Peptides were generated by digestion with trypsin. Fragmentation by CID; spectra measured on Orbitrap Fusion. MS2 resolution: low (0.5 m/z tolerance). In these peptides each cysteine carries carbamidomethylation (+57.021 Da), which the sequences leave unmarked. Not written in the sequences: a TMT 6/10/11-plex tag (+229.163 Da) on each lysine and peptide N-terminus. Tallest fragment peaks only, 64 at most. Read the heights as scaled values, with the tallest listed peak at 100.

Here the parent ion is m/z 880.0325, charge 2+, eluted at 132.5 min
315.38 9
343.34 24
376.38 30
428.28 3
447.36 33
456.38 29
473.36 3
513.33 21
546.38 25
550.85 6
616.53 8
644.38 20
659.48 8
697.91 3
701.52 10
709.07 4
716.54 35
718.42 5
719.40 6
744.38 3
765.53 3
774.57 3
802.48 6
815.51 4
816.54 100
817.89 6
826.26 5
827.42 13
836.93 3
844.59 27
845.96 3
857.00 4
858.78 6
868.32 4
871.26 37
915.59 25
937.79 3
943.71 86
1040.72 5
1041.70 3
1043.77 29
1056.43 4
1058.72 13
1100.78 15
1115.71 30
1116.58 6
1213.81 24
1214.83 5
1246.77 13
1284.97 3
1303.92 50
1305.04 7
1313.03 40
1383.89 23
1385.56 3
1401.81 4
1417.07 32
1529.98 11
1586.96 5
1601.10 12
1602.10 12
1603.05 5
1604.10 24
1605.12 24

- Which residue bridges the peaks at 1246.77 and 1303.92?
  The spacing of 57.15 matches glycine (G), whose residue mass is 57.02.

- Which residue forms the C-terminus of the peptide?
  K, that is, lysine.

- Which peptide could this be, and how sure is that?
  LLGMGDVQGLVAK
Confidence: almost certain

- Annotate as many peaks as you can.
  376.38 is y1+; 447.36 is y2+; 546.38 is y3+; 659.48 is y4+; 716.54 is y5+; 844.59 is y6+; 943.71 is y7+; 1058.72 is y8+; 1115.71 is y9+; 1246.77 is y10+; 1303.92 is y11+; 1417.07 is y12+; 709.07 is y12++; 343.34 is b1+; 456.38 is b2+; 513.33 is b3+; 644.38 is b4+; 701.52 is b5+; 816.54 is b6+; 915.59 is b7+; 1043.77 is b8+; 1100.78 is b9+; 1213.81 is b10+; 1383.89 is b12+; 1040.72 is y8-H2O+; 315.38 is a1+; 428.28 is a2+; 616.53 is a4+; 871.26 is precursor-H2O++; 1116.58 is y9+ M+1; 1214.83 is b10+ M+1; 1305.04 is y11+ M+1

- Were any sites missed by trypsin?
  None.

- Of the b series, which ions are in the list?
  b1, b2, b3, b4, b5, b6, b7, b8, b9, b10 and b12.

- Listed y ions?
  y1, y2, y3, y4, y5, y6, y7, y8, y9, y10, y11 and y12.